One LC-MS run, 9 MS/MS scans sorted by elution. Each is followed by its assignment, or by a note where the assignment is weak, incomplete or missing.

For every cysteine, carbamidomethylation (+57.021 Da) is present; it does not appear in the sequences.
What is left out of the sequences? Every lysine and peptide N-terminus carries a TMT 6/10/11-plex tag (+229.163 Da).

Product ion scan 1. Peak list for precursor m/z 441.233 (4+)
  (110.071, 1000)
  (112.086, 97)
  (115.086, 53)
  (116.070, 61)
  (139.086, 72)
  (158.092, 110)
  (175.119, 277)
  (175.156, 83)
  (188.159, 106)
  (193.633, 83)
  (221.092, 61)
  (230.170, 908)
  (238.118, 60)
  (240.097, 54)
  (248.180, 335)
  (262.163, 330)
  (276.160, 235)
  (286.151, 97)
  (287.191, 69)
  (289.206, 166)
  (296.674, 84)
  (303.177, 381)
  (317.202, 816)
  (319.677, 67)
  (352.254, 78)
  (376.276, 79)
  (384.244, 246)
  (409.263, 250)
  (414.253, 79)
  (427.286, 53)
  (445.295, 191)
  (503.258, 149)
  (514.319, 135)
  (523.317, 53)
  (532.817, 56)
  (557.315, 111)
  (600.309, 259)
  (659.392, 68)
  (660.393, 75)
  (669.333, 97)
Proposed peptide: SPHSKS[Phospho]PAEQR
Probability: 95%
Next best: none
Monoisotopic mass: 1760.8976 Da
Matched intensity: 69%
Assigned peaks: 110.071 is H immonium | 112.086 is R-17 immonium | 158.092 is y1-17 | 175.119 is y1 | 230.170 is whole tag | 276.160 is b3^2 | 286.151 is y2-17 | 289.206 is a1 | 303.177 is y2 | 317.202 is b1 | 319.677 is b4^2 | 414.253 is b2 | 427.286 is internal-SK-18 | 445.295 is internal-SK | 503.258 is y4 | 523.317 is a3 | 532.817 is b6-98^2 | 557.315 is y8-98^2 | 600.309 is y5 | 669.333 is y6-98

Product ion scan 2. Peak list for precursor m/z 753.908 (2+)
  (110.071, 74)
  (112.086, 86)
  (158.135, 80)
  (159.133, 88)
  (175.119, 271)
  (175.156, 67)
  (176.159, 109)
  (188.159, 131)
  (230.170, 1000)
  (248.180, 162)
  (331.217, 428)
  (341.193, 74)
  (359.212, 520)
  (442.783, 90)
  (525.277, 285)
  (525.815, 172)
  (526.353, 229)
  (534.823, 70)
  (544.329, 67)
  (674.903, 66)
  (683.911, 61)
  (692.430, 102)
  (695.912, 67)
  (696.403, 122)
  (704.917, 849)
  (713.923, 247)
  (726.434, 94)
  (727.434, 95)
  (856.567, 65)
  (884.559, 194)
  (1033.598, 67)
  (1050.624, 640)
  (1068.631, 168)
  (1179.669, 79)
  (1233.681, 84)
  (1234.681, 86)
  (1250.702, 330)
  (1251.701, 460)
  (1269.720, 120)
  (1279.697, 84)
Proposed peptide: EPAKPSPS[Phospho]R
Probability: 95%
Next best: none
Monoisotopic mass: 1505.8009 Da
Matched intensity: 62%
Assigned peaks: 112.086 is R-17 immonium | 175.119 is y1 | 230.170 is whole tag | 331.217 is a1 | 341.193 is y3-98 | 359.212 is b1 | 442.783 is b4^2 | 525.277 is y5-98 | 525.815 is b6-18^2 | 526.353 is internal-PAK | 534.823 is b6^2 | 704.917 is precursor-98^2 | 856.567 is a4 | 884.559 is b4 | 1050.624 is b6-18

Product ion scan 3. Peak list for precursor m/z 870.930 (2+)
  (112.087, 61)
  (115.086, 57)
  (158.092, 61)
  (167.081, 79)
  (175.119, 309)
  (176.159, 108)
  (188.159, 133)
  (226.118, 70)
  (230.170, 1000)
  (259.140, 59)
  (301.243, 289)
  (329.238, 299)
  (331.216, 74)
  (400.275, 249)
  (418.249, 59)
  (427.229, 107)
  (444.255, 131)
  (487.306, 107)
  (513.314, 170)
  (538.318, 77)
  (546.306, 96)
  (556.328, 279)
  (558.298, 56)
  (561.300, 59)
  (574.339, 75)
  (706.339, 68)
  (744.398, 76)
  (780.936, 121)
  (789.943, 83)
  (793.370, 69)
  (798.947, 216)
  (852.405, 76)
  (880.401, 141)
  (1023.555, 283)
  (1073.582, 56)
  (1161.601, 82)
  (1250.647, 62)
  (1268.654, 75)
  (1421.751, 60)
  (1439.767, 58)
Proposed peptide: VASS[Phospho]PVM[Oxidation]VSNPATR
Probability: 80%
Next best: VASSPVM[Oxidation]VS[Phospho]NPATR (prob. 20%)
Localization is not certain.
Assigned peaks, assuming the first: 112.087 is R-17 immonium | 158.092 is y1-17 | 175.119 is y1 | 230.170 is whole tag | 259.140 is y2-17 | 301.243 is a1 | 329.238 is b1 | 400.275 is b2 | 427.229 is y4-17 | 444.255 is y4 | 487.306 is b3 | 556.328 is b4-98 | 558.298 is y5 | 744.398 is y7 | 1023.555 is y10-64

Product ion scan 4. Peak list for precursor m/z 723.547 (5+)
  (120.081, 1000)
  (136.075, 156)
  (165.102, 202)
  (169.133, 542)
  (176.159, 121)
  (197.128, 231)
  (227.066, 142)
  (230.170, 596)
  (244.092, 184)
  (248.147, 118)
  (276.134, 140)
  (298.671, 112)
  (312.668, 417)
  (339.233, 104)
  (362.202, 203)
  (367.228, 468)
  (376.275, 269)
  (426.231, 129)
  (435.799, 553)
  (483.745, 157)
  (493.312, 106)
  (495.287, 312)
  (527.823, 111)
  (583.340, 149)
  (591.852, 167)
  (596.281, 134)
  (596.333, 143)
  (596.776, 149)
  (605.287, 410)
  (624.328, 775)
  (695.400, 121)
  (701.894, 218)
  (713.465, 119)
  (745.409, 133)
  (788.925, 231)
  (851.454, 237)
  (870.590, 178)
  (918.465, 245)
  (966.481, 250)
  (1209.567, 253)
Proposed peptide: HQEVQDQDPVFQGSDSSGYQS[Phospho]DHKK
Probability: 98%
Next best: none
Monoisotopic mass: 3612.7091 Da
Matched intensity: 91%
Assigned peaks: 120.081 is F immonium | 136.075 is Y immonium | 169.133 is internal-PV-28 | 197.128 is internal-PV | 230.170 is whole tag | 244.092 is internal-QD | 248.147 is b2^2 | 276.134 is internal-FQ | 312.668 is b3^2 | 339.233 is a1 | 362.202 is b4^2 | 367.228 is b1 | 376.275 is y1 | 426.231 is b5^2 | 435.799 is y3^2 | 483.745 is b6^2 | 493.312 is y4^2 | 495.287 is b2 | 527.823 is y5-98^2 | 591.852 is y6-98^2 | 596.281 is b8-18^2 | 596.333 is a3 | 596.776 is b8-17^2 | 605.287 is b8^2 | 624.328 is b3 | 701.894 is y8-98^2 | 745.409 is y9-98^2 | 788.925 is y10-98^2 | 851.454 is b5 | 870.590 is y3 | 918.465 is y13-98^2 | 966.481 is b6 | 1209.567 is b8

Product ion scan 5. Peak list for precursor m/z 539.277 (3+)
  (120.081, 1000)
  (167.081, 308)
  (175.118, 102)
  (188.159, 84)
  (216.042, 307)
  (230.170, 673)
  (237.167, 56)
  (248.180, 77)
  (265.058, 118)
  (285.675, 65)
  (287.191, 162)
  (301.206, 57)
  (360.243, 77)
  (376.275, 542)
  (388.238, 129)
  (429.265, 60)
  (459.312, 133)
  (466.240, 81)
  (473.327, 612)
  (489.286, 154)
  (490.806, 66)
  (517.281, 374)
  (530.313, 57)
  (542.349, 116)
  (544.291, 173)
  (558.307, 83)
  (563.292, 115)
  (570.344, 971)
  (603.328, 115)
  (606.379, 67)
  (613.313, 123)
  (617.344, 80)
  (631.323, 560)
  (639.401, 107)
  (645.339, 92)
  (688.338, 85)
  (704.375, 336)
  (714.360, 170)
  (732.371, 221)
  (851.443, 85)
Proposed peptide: GTENTFPS[Phospho]PK
Probability: 99%
Next best: none
Monoisotopic mass: 1614.8060 Da
Matched intensity: 64%
Assigned peaks: 120.081 is F immonium | 230.170 is whole tag | 237.167 is y2^2 | 265.058 is internal-PS[Phospho] | 287.191 is b1 | 360.243 is a2 | 376.275 is y1 | 388.238 is b2 | 473.327 is y2 | 489.286 is a3 | 517.281 is b3 | 542.349 is y3-98 | 603.328 is a4 | 613.313 is b4-18 | 631.323 is b4 | 639.401 is y4-98 | 704.375 is a5 | 714.360 is b5-18 | 732.371 is b5

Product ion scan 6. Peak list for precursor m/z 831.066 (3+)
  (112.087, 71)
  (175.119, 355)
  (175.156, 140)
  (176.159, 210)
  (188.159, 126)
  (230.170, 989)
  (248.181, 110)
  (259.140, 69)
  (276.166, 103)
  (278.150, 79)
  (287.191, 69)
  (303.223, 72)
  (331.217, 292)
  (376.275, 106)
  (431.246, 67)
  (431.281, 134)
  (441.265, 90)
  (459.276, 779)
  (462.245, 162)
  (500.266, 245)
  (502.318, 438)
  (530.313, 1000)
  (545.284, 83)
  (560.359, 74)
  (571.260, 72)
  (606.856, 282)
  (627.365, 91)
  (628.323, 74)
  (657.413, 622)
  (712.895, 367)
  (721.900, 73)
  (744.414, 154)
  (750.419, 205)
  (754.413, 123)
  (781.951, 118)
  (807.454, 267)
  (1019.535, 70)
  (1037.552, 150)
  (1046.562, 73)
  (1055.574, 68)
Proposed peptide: TQAPPT[Phospho]PDKVQM[Oxidation]T[Phospho]WTR
Probability: 99%
Next best: none
Monoisotopic mass: 2490.1785 Da
Matched intensity: 58%
Assigned peaks: 112.087 is R-17 immonium | 175.119 is y1 | 230.170 is whole tag | 259.140 is y2-17 | 276.166 is y2 | 303.223 is a1 | 331.217 is b1 | 431.281 is a2 | 441.265 is b2-18 | 459.276 is b2 | 462.245 is y3 | 502.318 is a3 | 530.313 is b3 | 545.284 is y4-98 | 627.365 is b4 | 807.454 is b6-98 | 1019.535 is b8-98

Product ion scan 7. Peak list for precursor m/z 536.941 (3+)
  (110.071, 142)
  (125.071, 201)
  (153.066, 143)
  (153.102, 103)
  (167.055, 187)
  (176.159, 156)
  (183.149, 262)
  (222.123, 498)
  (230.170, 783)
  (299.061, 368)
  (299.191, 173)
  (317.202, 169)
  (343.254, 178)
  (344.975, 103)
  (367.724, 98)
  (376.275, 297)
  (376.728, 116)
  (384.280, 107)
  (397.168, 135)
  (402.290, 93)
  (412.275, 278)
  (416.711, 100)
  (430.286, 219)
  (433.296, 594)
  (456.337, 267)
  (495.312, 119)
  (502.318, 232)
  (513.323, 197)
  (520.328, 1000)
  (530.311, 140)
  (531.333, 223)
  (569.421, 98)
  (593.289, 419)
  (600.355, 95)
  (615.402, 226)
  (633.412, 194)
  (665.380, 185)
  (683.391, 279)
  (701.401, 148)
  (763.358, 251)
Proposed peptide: SITS[Phospho]T[Phospho]PLSGK
Probability: 75%
Next best: SITST[Phospho]PLS[Phospho]GK (prob. 10%); SIT[Phospho]ST[Phospho]PLSGK (prob. 5%)
Localization is not certain.
Assigned peaks, assuming the first: 230.170 is whole tag | 317.202 is b1 | 376.275 is y1 | 402.290 is a2 | 412.275 is b2-18 | 430.286 is b2 | 433.296 is y2 | 502.318 is y3-18 | 513.323 is b3-18 | 520.328 is y3 | 531.333 is b3 | 600.355 is b4-98 | 615.402 is y4-18 | 633.412 is y4

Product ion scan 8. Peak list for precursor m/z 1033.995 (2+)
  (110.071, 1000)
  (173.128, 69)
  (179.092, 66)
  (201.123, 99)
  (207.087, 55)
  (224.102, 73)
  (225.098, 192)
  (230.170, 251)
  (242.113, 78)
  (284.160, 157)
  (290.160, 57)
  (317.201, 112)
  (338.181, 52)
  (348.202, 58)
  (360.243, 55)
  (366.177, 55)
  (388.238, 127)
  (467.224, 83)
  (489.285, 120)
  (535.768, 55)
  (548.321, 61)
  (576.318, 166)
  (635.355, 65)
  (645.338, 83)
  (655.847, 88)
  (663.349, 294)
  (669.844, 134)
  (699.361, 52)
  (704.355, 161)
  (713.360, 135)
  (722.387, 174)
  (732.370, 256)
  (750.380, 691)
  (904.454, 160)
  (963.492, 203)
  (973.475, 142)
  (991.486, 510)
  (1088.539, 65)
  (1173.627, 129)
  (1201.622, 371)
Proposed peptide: SATSSSPGSPLHSLETS[Phospho]L
Probability: 45%
Next best: SATSSSPGSPLHSLET[Phospho]SL (prob. 25%); SATSSSPGSPLHS[Phospho]LETSL (prob. 15%); SATSSSPGSPIHSLET[Phospho]SL (prob. 10%)
Assigned peaks, assuming the first: 110.071 is H immonium | 201.123 is y2-98 | 207.087 is internal-HS-18 | 224.102 is internal-SPG-18 | 225.098 is internal-HS | 230.170 is whole tag | 242.113 is internal-SPG | 317.201 is b1 | 338.181 is internal-LHS | 348.202 is internal-PLH | 360.243 is a2 | 388.238 is b2 | 467.224 is internal-HSLE | 489.285 is b3 | 548.321 is a4 | 576.318 is b4 | 635.355 is a5 | 645.338 is b5-18 | 663.349 is b5 | 669.844 is b12^2 | 704.355 is b13-18^2 | 713.360 is b13^2 | 722.387 is a6 | 732.370 is b6-18 | 750.380 is b6 | 904.454 is b8 | 963.492 is a9 | 973.475 is b9-18 | 991.486 is b9 | 1088.539 is b10 | 1173.627 is a11 | 1201.622 is b11

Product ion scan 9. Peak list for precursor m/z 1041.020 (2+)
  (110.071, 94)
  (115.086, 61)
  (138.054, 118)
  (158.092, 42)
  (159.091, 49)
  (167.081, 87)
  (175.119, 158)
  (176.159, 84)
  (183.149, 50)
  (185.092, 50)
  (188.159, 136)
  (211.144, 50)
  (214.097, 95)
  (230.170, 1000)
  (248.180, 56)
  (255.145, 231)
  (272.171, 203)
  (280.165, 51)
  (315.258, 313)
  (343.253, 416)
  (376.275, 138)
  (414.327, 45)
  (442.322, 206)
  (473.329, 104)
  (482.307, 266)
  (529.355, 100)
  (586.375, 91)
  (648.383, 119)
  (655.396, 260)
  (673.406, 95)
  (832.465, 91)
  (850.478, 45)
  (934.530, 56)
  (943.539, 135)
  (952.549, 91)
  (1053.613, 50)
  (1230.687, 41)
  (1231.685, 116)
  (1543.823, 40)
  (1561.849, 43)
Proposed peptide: IVSGS[Phospho]PISTPSPS[Phospho]PLPR
Probability: 35%
Next best: IVSGSPIST[Phospho]PSPS[Phospho]PLPR (prob. 30%); IVSGSPIS[Phospho]TPSPS[Phospho]PLPR (prob. 20%); other (prob. 15%)
Localization is not certain.
Assigned peaks, assuming the first: 158.092 is y1-17 | 167.081 is internal-PS-18 | 175.119 is y1 | 183.149 is internal-PI-28 | 185.092 is internal-PS | 211.144 is internal-PI | 230.170 is whole tag | 255.145 is y2-17 | 272.171 is y2 | 315.258 is a1 | 343.253 is b1 | 414.327 is a2 | 442.322 is b2 | 482.307 is y4 | 529.355 is b3 | 586.375 is b4 | 648.383 is y6-98 | 655.396 is b5-98 | 832.465 is y8-98 | 1053.613 is b9-98 | 1230.687 is y12-98

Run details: Taxon: Homo sapiens. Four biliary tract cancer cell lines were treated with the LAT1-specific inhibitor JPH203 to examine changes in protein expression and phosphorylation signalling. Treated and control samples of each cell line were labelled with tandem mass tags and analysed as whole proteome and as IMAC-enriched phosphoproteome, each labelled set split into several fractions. Conditions of this sample: strain: KKU-100; material: biliary tract cancer cells; extract: IMAC phosphopeptide enrichment. Peptides were produced with trypsin as the protease. MS/MS acquired on Q Exactive.